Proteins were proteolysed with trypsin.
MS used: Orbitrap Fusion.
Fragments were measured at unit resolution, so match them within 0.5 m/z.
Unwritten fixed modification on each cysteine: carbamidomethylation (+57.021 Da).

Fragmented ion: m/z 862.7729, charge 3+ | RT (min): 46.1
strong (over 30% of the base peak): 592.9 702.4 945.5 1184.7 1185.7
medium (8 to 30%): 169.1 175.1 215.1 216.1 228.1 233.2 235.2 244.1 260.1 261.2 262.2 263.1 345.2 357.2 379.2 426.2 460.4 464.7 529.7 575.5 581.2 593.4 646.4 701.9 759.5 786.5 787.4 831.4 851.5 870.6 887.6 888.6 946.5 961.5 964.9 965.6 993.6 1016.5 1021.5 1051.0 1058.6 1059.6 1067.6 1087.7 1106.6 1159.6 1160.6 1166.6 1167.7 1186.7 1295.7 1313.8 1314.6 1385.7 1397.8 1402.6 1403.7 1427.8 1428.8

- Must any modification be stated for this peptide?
  No modifications to list.

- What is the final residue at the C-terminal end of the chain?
  Lysine, symbol K.

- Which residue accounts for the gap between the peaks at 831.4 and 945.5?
  The difference is 114.1, which corresponds to asparagine (N), residue mass 114.0.

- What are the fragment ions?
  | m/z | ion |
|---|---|
| 260.1 | y2 |
| 379.2 | b3 |
| 460.4 | y4 |
| 529.7 | b9(2+) |
| 575.5 | y5 |
| 592.9 | y11(2+) |
| 646.4 | y6 |
| 701.9 | b12(2+) |
| 759.5 | y7 |
| 831.4 | b7 |
| 870.6 | y8-NH3 |
| 887.6 | y8 |
| 888.6 | y8 13C |
| 945.5 | b8 |
| 946.5 | b8 13C |
| 1016.5 | y9 |
| 1058.6 | b9 |
| 1059.6 | b9 13C |
| 1087.7 | y10 |
| 1159.6 | b10 |
| 1167.7 | y11-NH3 |
| 1184.7 | y11 |
| 1185.7 | y11 13C |
| 1313.8 | y12 |
| 1314.6 | y12 13C |
| 1402.6 | b12 |
| 1403.7 | b12 13C |
| 1427.8 | y13 |
| 1428.8 | y13 13C |

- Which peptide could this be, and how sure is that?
  - LQHSSMFNITNEPAEQLADSLIK (0.99)

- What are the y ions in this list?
  y2, y4, y5, y6, y7, y8, y9, y10, y11, y12 and y13.

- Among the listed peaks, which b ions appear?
  b3, b7, b8, b9, b10 and b12.

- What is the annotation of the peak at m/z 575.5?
  m/z: 575.5 | Ion: y5 | Description: the last 5 residues (DSLIK), charge 1+

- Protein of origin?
  Adenosylmethionine-8-amino-7-oxononanoate aminotransferase (bioA, A9A5K7), residues 56 to 78.